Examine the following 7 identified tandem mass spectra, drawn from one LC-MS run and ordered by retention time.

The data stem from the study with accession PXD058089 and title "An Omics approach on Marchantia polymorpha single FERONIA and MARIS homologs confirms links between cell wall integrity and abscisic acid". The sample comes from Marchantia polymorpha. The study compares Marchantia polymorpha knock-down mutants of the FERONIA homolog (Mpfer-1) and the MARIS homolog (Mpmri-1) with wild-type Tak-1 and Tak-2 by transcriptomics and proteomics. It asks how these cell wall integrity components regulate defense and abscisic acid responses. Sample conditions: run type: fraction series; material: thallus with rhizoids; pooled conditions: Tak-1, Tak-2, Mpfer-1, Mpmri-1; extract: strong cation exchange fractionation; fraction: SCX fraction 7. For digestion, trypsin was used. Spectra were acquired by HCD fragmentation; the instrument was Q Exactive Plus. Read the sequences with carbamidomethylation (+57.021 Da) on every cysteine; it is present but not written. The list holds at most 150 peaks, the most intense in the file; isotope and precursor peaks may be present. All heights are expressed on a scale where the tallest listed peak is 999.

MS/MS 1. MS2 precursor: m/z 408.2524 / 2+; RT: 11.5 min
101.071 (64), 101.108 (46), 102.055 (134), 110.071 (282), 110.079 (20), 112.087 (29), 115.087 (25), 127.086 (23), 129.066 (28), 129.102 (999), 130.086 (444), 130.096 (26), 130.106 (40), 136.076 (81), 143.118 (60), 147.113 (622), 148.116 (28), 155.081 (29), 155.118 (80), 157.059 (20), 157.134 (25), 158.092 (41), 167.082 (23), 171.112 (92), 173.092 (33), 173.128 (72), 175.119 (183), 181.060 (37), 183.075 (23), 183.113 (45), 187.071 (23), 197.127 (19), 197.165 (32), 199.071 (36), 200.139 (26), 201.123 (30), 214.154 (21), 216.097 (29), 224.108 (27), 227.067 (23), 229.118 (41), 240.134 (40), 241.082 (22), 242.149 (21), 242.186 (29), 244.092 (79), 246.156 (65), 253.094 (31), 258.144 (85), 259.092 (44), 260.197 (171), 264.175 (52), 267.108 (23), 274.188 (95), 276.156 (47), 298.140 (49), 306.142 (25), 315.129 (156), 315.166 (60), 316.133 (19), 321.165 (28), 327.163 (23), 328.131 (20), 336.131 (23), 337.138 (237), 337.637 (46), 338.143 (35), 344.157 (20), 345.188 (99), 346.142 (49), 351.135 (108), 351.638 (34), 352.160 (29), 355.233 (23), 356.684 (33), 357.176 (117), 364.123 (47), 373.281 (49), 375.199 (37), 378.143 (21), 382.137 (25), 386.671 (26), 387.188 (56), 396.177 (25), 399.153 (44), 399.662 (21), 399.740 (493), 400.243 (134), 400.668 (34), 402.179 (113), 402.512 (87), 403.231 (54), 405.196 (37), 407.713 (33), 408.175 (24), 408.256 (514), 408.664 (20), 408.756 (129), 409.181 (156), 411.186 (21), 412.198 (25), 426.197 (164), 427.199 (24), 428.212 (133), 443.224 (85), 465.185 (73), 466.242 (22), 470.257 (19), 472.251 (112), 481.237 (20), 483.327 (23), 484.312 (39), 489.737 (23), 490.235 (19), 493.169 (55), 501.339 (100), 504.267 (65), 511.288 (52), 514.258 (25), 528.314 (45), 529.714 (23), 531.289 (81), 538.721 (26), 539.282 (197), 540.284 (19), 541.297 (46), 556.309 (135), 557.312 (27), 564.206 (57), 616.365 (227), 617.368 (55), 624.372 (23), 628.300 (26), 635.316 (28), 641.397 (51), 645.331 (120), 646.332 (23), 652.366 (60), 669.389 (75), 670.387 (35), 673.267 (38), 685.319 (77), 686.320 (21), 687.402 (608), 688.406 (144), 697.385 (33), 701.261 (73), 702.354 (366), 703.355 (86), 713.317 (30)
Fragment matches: 147.11 [y(1)] | 260.20 [y(2)] | 373.28 [y(3)] | 501.34 [y(4)] | 616.37 [y(5)] | 687.40 [y(6)] | 200.14 [b(2)] | 315.17 [b(3)] | 443.22 [b(4)] | 556.31 [b(5)] | 669.39 [b(6)] | 129.10 [y(1)-H2O] | 130.09 [y(1)-NH3] | 242.19 [y(2)-H2O] | 483.33 [y(4)-H2O] | 484.31 [y(4)-NH3] | 183.11 [b(2)-NH3] | 298.14 [b(3)-NH3] | 426.20 [b(4)-NH3] | 539.28 [b(5)-NH3] | 652.37 [b(6)-NH3] | 101.11 [a(1)] | 528.31 [a(5)] | 641.40 [a(6)] | 399.74 [precursor-NH3++] | 408.26 [precursor++] | 315.13 [int ADQ] | 355.23 [int QLL] | 357.18 [int DQL] | 428.21 [int ADQL] | 470.26 [int DQLL] | 101.07 [imm(Q)] | 130.11 [y(1)-H2O isotope] | 148.12 [y(1) isotope] | 316.13 [int ADQ isotope] | 400.24 [precursor-NH3++ isotope] | 408.76 [precursor++ isotope] | 427.20 [b(4)-NH3 isotope] | 540.28 [b(5)-NH3 isotope] | 557.31 [b(5) isotope] | 617.37 [y(5) isotope] | 670.39 [b(6) isotope] | 688.41 [y(6) isotope]
Top hit: KADQLLK (prob. 99%)

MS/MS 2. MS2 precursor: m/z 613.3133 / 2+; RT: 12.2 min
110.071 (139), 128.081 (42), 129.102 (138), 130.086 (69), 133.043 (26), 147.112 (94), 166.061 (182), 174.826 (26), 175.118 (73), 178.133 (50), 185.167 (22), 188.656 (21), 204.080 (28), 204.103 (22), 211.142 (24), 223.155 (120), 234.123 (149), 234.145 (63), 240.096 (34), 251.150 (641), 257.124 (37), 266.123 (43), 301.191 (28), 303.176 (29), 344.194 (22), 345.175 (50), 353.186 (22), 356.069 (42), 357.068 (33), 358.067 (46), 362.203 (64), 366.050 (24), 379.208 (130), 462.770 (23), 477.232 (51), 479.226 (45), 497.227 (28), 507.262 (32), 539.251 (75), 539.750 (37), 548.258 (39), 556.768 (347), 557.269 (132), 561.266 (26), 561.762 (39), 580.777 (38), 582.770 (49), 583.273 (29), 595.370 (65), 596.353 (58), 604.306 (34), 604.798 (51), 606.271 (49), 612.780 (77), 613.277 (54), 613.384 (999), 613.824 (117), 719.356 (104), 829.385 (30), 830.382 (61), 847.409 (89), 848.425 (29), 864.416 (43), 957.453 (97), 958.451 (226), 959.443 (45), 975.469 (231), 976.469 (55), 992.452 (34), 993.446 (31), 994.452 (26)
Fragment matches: 147.11 [y(1)] | 234.15 [y(2)] | 362.20 [y(3)] | 477.23 [y(4)] | 606.27 [y(5)] | 719.36 [y(6)] | 847.41 [y(7)] | 975.47 [y(8)] | 556.77 [y(9)++] | 251.15 [b(2)] | 379.21 [b(3)] | 507.26 [b(4)] | 864.42 [b(7)] | 129.10 [y(1)-H2O] | 130.09 [y(1)-NH3] | 344.19 [y(3)-H2O] | 345.18 [y(3)-NH3] | 830.38 [y(7)-NH3] | 957.45 [y(8)-H2O] | 958.45 [y(8)-NH3] | 548.26 [y(9)-NH3++] | 223.16 [a(2)] | 604.31 [precursor-H2O++] | 604.80 [precursor-NH3++] | 257.12 [int QQ] | 266.12 [int HQ] | 110.07 [imm(H)] | 557.27 [y(9)++ isotope] | 976.47 [y(8) isotope]
Top hit: LHQQLEDQSK (prob. 99%)

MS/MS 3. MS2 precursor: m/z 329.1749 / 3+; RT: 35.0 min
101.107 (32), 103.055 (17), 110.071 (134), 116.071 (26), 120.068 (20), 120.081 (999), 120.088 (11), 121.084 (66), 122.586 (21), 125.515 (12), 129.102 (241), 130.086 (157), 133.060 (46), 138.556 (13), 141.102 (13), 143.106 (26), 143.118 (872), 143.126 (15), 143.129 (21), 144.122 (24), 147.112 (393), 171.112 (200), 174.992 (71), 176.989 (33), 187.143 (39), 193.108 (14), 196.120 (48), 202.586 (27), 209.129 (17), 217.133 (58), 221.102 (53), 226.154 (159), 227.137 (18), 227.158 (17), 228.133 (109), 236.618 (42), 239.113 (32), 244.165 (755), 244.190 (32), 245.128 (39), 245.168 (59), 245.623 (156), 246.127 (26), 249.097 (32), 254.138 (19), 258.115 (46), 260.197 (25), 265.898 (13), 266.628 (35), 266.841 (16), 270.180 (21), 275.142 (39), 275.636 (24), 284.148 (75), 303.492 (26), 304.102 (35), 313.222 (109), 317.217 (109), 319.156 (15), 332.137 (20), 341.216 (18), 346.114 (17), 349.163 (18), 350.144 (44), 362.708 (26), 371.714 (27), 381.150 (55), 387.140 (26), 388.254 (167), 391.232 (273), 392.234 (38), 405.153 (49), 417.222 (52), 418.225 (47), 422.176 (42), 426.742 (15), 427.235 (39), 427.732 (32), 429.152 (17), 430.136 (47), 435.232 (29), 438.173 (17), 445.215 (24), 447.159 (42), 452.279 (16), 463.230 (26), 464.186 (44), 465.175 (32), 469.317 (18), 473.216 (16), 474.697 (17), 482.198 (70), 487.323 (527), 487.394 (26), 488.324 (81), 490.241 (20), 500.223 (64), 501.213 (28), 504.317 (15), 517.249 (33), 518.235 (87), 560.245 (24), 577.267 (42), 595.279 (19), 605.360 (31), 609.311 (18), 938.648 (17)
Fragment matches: 147.11 [y(1)] | 244.17 [y(2)] | 122.59 [y(2)++] | 391.23 [y(3)] | 196.12 [y(3)++] | 504.32 [y(4)] | 605.36 [y(5)] | 371.71 [y(6)++] | 381.15 [b(3)] | 482.20 [b(4)] | 595.28 [b(5)] | 129.10 [y(1)-H2O] | 130.09 [y(1)-NH3] | 226.15 [y(2)-H2O] | 227.14 [y(2)-NH3] | 362.71 [y(6)-H2O++] | 426.74 [y(7)-H2O++] | 427.24 [y(7)-NH3++] | 464.19 [b(4)-H2O] | 465.18 [b(4)-NH3] | 577.27 [b(5)-H2O] | 217.13 [int FP-CO] | 221.10 [int HT-H2O] | 239.11 [int HT] | 245.13 [int FP] | 101.11 [imm(K)] | 110.07 [imm(H)] | 120.08 [imm(F)] | 121.08 [imm(F) isotope] | 227.16 [y(2)-H2O isotope] | 245.17 [y(2) isotope] | 392.23 [y(3) isotope] | 427.73 [y(7)-NH3++ isotope]
Top hit: DQHTIFPK (prob. 99%)

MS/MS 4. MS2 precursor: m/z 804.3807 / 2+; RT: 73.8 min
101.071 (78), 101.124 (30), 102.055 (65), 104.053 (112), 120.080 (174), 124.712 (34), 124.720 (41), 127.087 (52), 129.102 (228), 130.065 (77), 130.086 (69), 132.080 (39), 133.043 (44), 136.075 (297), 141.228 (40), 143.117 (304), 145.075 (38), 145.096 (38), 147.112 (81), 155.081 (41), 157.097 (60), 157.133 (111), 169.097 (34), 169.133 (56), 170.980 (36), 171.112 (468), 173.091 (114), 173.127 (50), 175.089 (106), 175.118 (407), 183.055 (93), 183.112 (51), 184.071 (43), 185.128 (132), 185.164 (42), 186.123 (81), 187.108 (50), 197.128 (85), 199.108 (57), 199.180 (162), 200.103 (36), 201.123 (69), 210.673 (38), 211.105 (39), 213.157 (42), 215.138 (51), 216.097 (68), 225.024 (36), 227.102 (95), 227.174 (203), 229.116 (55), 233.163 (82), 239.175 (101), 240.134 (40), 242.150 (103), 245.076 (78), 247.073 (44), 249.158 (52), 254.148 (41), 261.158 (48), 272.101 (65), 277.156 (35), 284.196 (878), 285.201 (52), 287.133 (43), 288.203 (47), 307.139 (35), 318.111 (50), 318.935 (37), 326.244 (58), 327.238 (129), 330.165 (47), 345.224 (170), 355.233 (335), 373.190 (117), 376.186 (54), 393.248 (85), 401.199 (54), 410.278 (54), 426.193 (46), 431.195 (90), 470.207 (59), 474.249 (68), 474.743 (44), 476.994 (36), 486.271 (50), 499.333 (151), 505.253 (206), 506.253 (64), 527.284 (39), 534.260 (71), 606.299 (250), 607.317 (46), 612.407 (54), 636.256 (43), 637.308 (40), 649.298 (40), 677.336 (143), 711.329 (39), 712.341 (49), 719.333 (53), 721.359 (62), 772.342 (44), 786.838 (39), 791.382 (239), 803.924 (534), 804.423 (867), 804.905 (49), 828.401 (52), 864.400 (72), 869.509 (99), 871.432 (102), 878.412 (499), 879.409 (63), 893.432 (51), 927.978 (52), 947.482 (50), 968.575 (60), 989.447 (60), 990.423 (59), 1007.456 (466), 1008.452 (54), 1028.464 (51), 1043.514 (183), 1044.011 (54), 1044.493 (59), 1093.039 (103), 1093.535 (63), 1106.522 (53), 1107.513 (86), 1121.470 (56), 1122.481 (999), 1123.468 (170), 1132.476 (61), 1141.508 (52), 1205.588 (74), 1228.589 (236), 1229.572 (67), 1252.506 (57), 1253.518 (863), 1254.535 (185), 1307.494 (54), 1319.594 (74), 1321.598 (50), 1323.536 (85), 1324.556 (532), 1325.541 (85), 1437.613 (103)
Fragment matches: 175.12 [y(1)] | 288.20 [y(2)] | 345.22 [y(3)] | 505.25 [y(4)] | 606.30 [y(5)] | 677.34 [y(6)] | 791.38 [y(7)] | 878.41 [y(8)] | 1007.46 [y(9)] | 1122.48 [y(10)] | 1253.52 [y(11)] | 1324.56 [y(12)] | 719.33 [y(13)++] | 171.11 [b(2)] | 284.20 [b(3)] | 355.23 [b(4)] | 486.27 [b(5)] | 431.20 [y(8)-NH3++] | 989.45 [y(9)-H2O] | 990.42 [y(9)-NH3] | 143.12 [a(2)] | 327.24 [a(4)] | 145.10 [int AT-CO] | 155.08 [int AT-H2O] | 157.13 [int LA-CO] | 173.09 [int AT] | 185.13 [int LA] | 199.18 [int IL-CO] | 227.17 [int IL] | 245.08 [int DE] | 247.07 [int MD] | 287.13 [int NAT] | 318.11 [int AMD] | 102.06 [imm(E)] | 104.05 [imm(M)] | 133.04 [imm(C(cam))] | 285.20 [b(3) isotope] | 506.25 [y(4) isotope] | 879.41 [y(8) isotope] | 1008.45 [y(9) isotope]
Top hit: GILAMDESNATCGLR (prob. 99%)

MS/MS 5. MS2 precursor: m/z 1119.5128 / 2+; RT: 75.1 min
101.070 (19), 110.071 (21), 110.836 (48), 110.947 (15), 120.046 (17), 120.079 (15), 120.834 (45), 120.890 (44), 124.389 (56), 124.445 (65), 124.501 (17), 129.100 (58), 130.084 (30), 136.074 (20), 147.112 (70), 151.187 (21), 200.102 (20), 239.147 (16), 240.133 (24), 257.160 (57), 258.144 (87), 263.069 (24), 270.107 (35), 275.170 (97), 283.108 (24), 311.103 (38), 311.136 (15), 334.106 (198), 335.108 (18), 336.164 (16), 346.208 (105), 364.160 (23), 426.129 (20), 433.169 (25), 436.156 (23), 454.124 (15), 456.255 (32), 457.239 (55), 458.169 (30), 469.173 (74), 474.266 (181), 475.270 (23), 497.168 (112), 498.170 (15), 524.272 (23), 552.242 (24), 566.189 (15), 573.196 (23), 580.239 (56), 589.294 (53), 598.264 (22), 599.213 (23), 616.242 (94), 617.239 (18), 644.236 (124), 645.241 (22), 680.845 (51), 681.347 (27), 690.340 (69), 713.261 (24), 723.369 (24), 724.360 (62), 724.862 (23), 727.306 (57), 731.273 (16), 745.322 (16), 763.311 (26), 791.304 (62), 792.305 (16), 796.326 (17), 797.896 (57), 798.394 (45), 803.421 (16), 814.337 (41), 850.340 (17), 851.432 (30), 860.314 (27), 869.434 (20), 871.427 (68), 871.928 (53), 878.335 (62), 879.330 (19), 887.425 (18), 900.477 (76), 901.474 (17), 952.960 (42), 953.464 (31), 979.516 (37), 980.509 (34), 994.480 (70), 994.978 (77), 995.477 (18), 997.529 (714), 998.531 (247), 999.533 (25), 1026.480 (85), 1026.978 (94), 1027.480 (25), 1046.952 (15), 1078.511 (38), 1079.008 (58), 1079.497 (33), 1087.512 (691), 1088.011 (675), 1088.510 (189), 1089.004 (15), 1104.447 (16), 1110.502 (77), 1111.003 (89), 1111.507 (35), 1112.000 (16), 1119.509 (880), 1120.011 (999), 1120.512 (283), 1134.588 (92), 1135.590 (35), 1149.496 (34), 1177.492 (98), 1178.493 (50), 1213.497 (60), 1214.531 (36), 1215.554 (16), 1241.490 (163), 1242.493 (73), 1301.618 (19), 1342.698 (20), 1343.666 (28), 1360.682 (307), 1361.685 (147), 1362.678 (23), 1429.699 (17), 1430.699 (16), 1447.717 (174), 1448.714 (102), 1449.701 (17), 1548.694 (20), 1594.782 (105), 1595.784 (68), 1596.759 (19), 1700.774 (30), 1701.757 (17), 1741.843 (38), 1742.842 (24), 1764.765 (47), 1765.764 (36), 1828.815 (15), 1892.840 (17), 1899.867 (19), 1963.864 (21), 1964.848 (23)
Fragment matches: 147.11 [y(1)] | 275.17 [y(2)] | 346.21 [y(3)] | 474.27 [y(4)] | 589.29 [y(5)] | 690.34 [y(6)] | 803.42 [y(7)] | 900.48 [y(8)] | 997.53 [y(9)] | 1134.59 [y(10)] | 1360.68 [y(12)] | 680.85 [y(12)++] | 1447.72 [y(13)] | 724.36 [y(13)++] | 1594.78 [y(14)] | 797.90 [y(14)++] | 1741.84 [y(15)] | 871.43 [y(15)++] | 952.96 [y(16)++] | 1026.48 [y(17)++] | 334.11 [b(3)] | 497.17 [b(4)] | 644.24 [b(5)] | 791.30 [b(6)] | 878.34 [b(7)] | 1241.49 [b(10)] | 1764.77 [b(15)] | 1963.86 [b(17)] | 129.10 [y(1)-H2O] | 130.08 [y(1)-NH3] | 257.16 [y(2)-H2O] | 258.14 [y(2)-NH3] | 456.26 [y(4)-H2O] | 457.24 [y(4)-NH3] | 979.52 [y(9)-H2O] | 1343.67 [y(12)-NH3] | 1429.70 [y(13)-H2O] | 994.48 [y(17)-CH4SO++] | 270.11 [b(3)-CH4SO] | 433.17 [b(4)-CH4SO] | 580.24 [b(5)-CH4SO] | 727.31 [b(6)-CH4SO] | 814.34 [b(7)-CH4SO] | 1177.49 [b(10)-CH4SO] | 1828.82 [b(16)-CH4SO] | 469.17 [a(4)] | 616.24 [a(5)] | 763.31 [a(6)] | 850.34 [a(7)] | 1213.50 [a(10)] | 1087.51 [precursor-CH4SO++] | 1110.50 [precursor-H2O++] | 1119.51 [precursor++] | 200.10 [int QA] | 263.07 [int DM[+15.9949]] | 283.11 [int M[+15.9949]Y-CO] | 311.10 [int M[+15.9949]Y] | 311.14 [int YF] | 364.16 [int PEH] | 426.13 [int DM[+15.9949]Y] | 524.27 [int PPLTD] | 573.20 [int DM[+15.9949]YF] | 101.07 [imm(Q)] | 110.07 [imm(H)] | 120.08 [imm(F)] | 136.07 [imm(Y)] | 335.11 [b(3) isotope] | 475.27 [y(4) isotope] | 498.17 [b(4) isotope] | 645.24 [b(5) isotope] | 681.35 [y(12)++ isotope] | 724.86 [y(13)++ isotope] | 792.31 [b(6) isotope] | 798.39 [y(14)++ isotope] | 871.93 [y(15)++ isotope] | 879.33 [b(7) isotope] | 901.47 [y(8) isotope] | 953.46 [y(16)++ isotope] | 994.98 [y(17)-CH4SO++ isotope] | 995.48 [y(17)-CH4SO++ 2nd isotope] | 998.53 [y(9) isotope] | 999.53 [y(9) 2nd isotope] | 1026.98 [y(17)++ isotope] | 1027.48 [y(17)++ 2nd isotope] | 1088.01 [precursor-CH4SO++ isotope] | 1088.51 [precursor-CH4SO++ 2nd isotope] | 1089.00 [precursor-CH4SO++ 3rd isotope] | 1111.00 [precursor-H2O++ isotope] | 1111.51 [precursor-H2O++ 2nd isotope] | 1112.00 [precursor-H2O++ 3rd isotope] | 1120.01 [precursor++ isotope] | 1120.51 [precursor++ 2nd isotope] | 1135.59 [y(10) isotope] | 1178.49 [b(10)-CH4SO isotope] | 1242.49 [b(10) isotope] | 1361.69 [y(12) isotope] | 1362.68 [y(12) 2nd isotope] | 1430.70 [y(13)-H2O isotope] | 1448.71 [y(13) isotope] | 1595.78 [y(14) isotope] | 1742.84 [y(15) isotope] | 1765.76 [b(15) isotope]
Top hit: ADM[+15.9949]YFFSPEHPPLTDQAQK (prob. 99%)

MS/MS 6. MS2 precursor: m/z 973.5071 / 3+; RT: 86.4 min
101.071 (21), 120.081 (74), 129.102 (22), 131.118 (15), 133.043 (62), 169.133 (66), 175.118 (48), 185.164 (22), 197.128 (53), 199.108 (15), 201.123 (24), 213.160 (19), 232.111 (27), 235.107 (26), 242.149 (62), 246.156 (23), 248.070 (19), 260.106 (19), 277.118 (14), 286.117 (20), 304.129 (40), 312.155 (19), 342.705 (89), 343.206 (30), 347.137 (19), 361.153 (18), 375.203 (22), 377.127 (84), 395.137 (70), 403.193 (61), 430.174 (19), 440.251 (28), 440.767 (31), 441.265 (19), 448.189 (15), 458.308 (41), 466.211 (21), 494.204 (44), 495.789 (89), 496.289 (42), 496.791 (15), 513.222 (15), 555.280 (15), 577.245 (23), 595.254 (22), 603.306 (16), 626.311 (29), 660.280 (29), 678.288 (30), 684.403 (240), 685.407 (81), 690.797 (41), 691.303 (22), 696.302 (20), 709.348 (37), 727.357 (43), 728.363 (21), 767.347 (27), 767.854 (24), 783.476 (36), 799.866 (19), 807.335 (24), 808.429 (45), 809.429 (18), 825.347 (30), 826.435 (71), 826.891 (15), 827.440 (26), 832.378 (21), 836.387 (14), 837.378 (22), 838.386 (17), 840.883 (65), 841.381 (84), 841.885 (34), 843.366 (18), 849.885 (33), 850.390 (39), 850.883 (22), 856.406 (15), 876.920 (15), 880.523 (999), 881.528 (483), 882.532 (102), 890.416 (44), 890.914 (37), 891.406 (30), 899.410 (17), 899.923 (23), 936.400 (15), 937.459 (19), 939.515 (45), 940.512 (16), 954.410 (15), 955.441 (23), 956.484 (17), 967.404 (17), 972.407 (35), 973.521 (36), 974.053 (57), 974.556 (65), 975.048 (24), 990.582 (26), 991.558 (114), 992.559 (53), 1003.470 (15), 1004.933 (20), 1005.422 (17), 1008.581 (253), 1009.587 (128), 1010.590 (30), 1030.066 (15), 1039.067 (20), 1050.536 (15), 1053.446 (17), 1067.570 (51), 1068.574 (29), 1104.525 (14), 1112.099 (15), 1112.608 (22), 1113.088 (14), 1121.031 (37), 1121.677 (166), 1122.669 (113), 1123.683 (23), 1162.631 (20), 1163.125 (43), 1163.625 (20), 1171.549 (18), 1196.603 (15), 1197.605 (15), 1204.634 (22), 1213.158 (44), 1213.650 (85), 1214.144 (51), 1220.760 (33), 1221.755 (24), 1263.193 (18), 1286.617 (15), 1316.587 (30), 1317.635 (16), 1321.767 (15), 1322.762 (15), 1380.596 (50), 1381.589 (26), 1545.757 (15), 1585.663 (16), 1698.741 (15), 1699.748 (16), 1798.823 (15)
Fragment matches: 175.12 [y(1)] | 246.16 [y(2)] | 458.31 [y(4)] | 684.40 [y(6)] | 342.71 [y(6)++] | 783.48 [y(7)] | 880.52 [y(8)] | 440.77 [y(8)++] | 1008.58 [y(9)] | 1121.68 [y(10)] | 1321.77 [y(12)] | 1112.10 [y(20)++] | 1162.63 [y(21)++] | 1213.16 [y(22)++] | 235.11 [b(2)] | 395.14 [b(3)] | 494.20 [b(4)] | 595.25 [b(5)] | 696.30 [b(6)] | 843.37 [b(7)] | 1698.74 [b(15)] | 849.89 [b(15)++] | 899.41 [b(16)++] | 990.58 [y(9)-H2O] | 991.56 [y(9)-NH3] | 495.79 [y(9)-H2O++] | 1030.07 [y(19)-NH3++] | 1204.63 [y(22)-NH3++] | 377.13 [b(3)-H2O] | 577.25 [b(5)-H2O] | 678.29 [b(6)-H2O] | 825.35 [b(7)-H2O] | 954.41 [b(8)-H2O] | 840.88 [b(15)-H2O++] | 841.38 [b(15)-NH3++] | 890.42 [b(16)-H2O++] | 466.21 [a(4)] | 169.13 [int PV-CO] | 185.16 [int VI-CO] | 197.13 [int PV] | 201.12 [int VT] | 213.16 [int VI] | 232.11 [int CV-CO] | 242.15 [int IQ] | 248.07 [int SC] | 260.11 [int CV] | 277.12 [int FE] | 312.16 [int PVD] | 347.14 [int SCV] | 361.15 [int CVT] | 440.25 [int PVDK] | 448.19 [int SCVT] | 555.28 [int PVDKD] | 626.31 [int PVDKDA] | 101.07 [imm(Q)] | 120.08 [imm(F)] | 133.04 [imm(C(cam))] | 343.21 [y(6)++ isotope] | 441.27 [y(8)++ isotope] | 496.29 [y(9)-H2O++ isotope] | 496.79 [y(9)-H2O++ 2nd isotope] | 685.41 [y(6) isotope] | 841.89 [b(15)-NH3++ isotope] | 850.39 [b(15)++ isotope] | 881.53 [y(8) isotope] | 882.53 [y(8) 2nd isotope] | 890.91 [b(16)-H2O++ isotope] | 992.56 [y(9)-NH3 isotope] | 1009.59 [y(9) isotope] | 1010.59 [y(9) 2nd isotope] | 1112.61 [y(20)++ isotope] | 1163.13 [y(21)++ isotope] | 1163.63 [y(21)++ 2nd isotope] | 1213.65 [y(22)++ isotope] | 1214.14 [y(22)++ 2nd isotope] | 1322.76 [y(12) isotope] | 1699.75 [b(15) isotope]
Top hit: FSCVTTFEPVDKDATVIQPVPELVAR (prob. 99%)

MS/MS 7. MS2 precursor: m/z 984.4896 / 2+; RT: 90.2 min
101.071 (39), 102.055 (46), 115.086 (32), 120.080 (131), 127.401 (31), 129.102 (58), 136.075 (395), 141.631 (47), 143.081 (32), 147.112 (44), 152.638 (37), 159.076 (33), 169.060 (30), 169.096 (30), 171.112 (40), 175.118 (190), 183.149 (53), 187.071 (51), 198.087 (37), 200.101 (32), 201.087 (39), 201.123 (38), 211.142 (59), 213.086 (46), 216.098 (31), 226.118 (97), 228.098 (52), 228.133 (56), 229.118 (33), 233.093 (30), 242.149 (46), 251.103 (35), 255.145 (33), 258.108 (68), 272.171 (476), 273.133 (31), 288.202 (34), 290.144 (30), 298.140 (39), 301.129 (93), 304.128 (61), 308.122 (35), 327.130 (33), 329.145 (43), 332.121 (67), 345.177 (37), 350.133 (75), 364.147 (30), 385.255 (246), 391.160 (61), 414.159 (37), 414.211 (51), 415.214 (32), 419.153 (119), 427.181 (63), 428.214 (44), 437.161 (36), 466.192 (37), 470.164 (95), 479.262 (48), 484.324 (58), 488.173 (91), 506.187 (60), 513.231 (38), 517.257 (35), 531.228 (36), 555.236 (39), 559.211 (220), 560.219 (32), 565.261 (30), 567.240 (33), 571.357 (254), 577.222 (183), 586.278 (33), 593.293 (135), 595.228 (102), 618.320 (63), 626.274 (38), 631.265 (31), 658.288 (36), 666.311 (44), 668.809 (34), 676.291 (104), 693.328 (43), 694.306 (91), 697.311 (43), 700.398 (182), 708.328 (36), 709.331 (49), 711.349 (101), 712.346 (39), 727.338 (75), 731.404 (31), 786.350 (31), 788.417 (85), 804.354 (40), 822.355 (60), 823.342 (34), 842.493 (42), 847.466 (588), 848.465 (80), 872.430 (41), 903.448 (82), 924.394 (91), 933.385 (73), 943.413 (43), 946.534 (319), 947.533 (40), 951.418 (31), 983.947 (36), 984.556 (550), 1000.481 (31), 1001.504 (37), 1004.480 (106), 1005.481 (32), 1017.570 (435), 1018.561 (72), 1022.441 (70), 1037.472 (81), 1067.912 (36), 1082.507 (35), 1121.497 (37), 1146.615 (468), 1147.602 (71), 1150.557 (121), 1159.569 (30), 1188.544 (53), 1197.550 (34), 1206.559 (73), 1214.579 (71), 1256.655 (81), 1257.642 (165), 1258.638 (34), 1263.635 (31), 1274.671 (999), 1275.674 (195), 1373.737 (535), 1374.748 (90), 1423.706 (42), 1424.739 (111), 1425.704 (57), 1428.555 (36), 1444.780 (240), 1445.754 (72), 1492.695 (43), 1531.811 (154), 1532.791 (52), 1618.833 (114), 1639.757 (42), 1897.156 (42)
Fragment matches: 175.12 [y(1)] | 272.17 [y(2)] | 385.26 [y(3)] | 484.32 [y(4)] | 571.36 [y(5)] | 700.40 [y(6)] | 847.47 [y(7)] | 946.53 [y(8)] | 1017.57 [y(9)] | 1146.62 [y(10)] | 1274.67 [y(11)] | 1373.74 [y(12)] | 1444.78 [y(13)] | 1531.81 [y(14)] | 1618.83 [y(15)] | 187.07 [b(2)] | 350.13 [b(3)] | 437.16 [b(4)] | 595.23 [b(6)] | 694.31 [b(7)] | 822.36 [b(8)] | 1022.44 [b(10)] | 1121.50 [b(11)] | 255.15 [y(2)-NH3] | 1256.66 [y(11)-H2O] | 1257.64 [y(11)-NH3] | 169.06 [b(2)-H2O] | 332.12 [b(3)-H2O] | 419.15 [b(4)-H2O] | 506.19 [b(5)-H2O] | 577.22 [b(6)-H2O] | 676.29 [b(7)-H2O] | 804.35 [b(8)-H2O] | 933.39 [b(9)-H2O] | 102.06 [a(1)] | 159.08 [a(2)] | 567.24 [a(6)] | 666.31 [a(7)] | 171.11 [int AV] | 183.15 [int LP-CO] | 201.09 [int EA] | 211.14 [int LP] | 228.13 [int VQ] | 233.09 [int YS-H2O] | 251.10 [int YS] | 258.11 [int QE] | 308.12 [int GYS] | 329.15 [int QEA] | 345.18 [int SSAV] | 364.15 [int FES] | 428.21 [int AVQE] | 101.07 [imm(Q)] | 120.08 [imm(F)] | 136.08 [imm(Y)] | 848.47 [y(7) isotope] | 947.53 [y(8) isotope] | 1258.64 [y(11)-NH3 isotope] | 1275.67 [y(11) isotope] | 1374.75 [y(12) isotope]
Top hit: EGYSSAVQEAVFESVLPR (prob. 99%)